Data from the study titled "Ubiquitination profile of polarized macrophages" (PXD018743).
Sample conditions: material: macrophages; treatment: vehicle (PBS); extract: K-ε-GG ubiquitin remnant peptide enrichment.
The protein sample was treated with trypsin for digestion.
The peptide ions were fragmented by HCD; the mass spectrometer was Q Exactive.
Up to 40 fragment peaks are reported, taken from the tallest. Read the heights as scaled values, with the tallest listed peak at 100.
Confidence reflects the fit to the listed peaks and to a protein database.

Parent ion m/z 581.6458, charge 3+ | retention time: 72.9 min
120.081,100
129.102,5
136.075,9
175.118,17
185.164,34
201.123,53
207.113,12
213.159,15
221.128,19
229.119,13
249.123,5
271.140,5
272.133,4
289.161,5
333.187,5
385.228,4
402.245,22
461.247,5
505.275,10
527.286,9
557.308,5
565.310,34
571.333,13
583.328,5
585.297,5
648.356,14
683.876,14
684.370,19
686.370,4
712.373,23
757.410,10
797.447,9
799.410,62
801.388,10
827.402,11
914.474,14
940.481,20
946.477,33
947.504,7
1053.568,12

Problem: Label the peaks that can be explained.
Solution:
120.081 → imm. F
799.410 → y6
185.164 → a2
565.310 → y4
946.477 → y7
712.373 → y5
402.245 → y3
684.370 → b5
175.118 → y1
213.159 → b2
797.447 → b6
136.075 → imm. Y
585.297 → int DK(gg)NI
289.161 → y2
272.133 → y2-NH3

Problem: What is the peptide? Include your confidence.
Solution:
- LVDK(gg)NIFSFYLNR (99%)